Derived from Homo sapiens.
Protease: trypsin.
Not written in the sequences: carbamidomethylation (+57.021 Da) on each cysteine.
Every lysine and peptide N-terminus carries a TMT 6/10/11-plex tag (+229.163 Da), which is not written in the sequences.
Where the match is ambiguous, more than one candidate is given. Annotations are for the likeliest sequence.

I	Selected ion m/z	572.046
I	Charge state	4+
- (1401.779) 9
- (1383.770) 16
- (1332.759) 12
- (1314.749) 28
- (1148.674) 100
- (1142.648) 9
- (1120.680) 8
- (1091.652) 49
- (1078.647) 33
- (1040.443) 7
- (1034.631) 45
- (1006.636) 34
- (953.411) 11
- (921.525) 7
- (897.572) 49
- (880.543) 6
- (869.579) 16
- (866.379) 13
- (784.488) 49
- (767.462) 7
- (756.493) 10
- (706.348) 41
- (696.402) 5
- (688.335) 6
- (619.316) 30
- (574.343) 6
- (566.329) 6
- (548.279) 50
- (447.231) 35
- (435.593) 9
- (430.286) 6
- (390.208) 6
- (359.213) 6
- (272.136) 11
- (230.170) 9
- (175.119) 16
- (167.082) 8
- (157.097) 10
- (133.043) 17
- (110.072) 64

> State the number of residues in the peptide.
Peptide length = 20 residues.

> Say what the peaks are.
mz,ion
110.07,immonium H
133.04,immonium C(cam)
175.12,y1
230.17,cleaved tag
272.14,y2-17
390.21,y3
447.23,y4
548.28,y5
566.33,b9-17^2
619.32,y6
688.34,y7-18
706.35,y7
756.49,a5
767.46,b5-17
784.49,b5
866.38,y8
869.58,a6
880.54,b6-17
897.57,b6
953.41,y9
1006.64,a7
1034.63,b7
1040.44,y10
1091.65,b8
1120.68,a9
1148.67,b9
1314.75,b11-18
1332.76,b11
1401.78,b12-18

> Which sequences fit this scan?
#1 RVLGQ[Deamidated]LHGGPSSCSATGTNR 0.90